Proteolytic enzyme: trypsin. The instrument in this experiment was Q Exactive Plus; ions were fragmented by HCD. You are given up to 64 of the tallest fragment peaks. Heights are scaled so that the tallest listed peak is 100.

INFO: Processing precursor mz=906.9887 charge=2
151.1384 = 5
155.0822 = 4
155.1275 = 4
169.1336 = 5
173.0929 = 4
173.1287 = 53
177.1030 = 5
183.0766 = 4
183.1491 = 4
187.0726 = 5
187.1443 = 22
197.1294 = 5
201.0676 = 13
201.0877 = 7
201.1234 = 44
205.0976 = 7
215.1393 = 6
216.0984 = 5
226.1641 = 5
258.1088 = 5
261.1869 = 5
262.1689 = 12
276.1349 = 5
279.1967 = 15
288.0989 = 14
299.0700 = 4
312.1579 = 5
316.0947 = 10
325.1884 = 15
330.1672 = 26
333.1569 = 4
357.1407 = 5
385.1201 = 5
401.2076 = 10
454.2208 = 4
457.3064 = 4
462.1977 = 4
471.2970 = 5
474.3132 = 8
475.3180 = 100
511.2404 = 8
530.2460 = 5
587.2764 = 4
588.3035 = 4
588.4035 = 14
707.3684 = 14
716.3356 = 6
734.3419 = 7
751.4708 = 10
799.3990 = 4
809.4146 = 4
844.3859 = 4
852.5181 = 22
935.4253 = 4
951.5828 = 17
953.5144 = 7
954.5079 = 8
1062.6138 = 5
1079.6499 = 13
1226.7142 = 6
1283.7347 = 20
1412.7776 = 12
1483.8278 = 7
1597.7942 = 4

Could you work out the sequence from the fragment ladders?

The uncharged mass of the precursor at m/z 906.9887 (2+) is 1811.963 Da.

We read the y series from the C-terminus, starting from water plus a proton (19.018):
y1 151.1384: +132.1206 = K(+4.03)
y2 279.1967: +128.0583 = Q
y4 475.3180: +196.1213 = a gap that may be P + V (this step gives no order)
y5 588.4035: +113.0855 = L/I
y6 751.4708: +163.0673 = Y
y7 852.5181: +101.0473 = T
y8 951.5828: +99.0647 = V
y9 1079.6499: +128.0671 = Q
y10 1226.7142: +147.0643 = F
y11 1283.7347: +57.0205 = G
y12 1412.7776: +129.0429 = E
y13 1483.8278: +71.0502 = A
Taking the last y ion from MH+ leaves 329.14 = a gap of unknown composition

The b series is read from the N-terminus and starts from a proton (1.007):
b2 201.1234: +200.1161 = a gap that may be L/I + S, or T + V (this step gives no order)
b3 330.1672: +129.0438 = E
b4 401.2076: +71.0404 = A
b5 530.2460: +129.0384 = E
b6 587.2764: +57.0304 = G
b7 734.3419: +147.0655 = F

Result: {200.1161}EAEGFQVTYL{196.1213}QK[Label:2H(4)], incomplete where a mass is shown. L stands for leucine or isoleucine, which have the same mass.

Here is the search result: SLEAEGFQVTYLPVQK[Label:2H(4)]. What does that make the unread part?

- SL: calculated 200.116, observed 200.1161
- PV: calculated 196.121, observed 196.1213
The whole peptide comes to 1811.961 Da, against 1811.963 measured.

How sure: 0.99
Ions assigned: y1+ = 151.1384, int PV-CO = 169.1336, int EA-CO = 173.0929, a2+ = 173.1287, int GF-CO = 177.1030, int EA-H2O = 183.0766, int EG = 187.0726, int PV = 197.1294, int EA = 201.0877, b2+ = 201.1234, int GF = 205.0976, int AEG = 258.1088, y2-H2O+ = 261.1869, y2-NH3+ = 262.1689, int FQ = 276.1349, y2+ = 279.1967, b3-H2O+ = 312.1579, int PVQ = 325.1884, b3+ = 330.1672, int GFQ = 333.1569, b4+ = 401.2076, y4-H2O+ = 457.3064, int EGFQ = 462.1977, y4+ = 475.3180, b5+ = 530.2460, b6+ = 587.2764, y5+ = 588.4035, b7-H2O+ = 716.3356, b7+ = 734.3419, y6+ = 751.4708, b8-H2O+ = 844.3859, y7+ = 852.5181, y8+ = 951.5828, y9-NH3+ = 1062.6138, y9+ = 1079.6499, y10+ = 1226.7142, y11+ = 1283.7347, y12+ = 1412.7776, y13+ = 1483.8278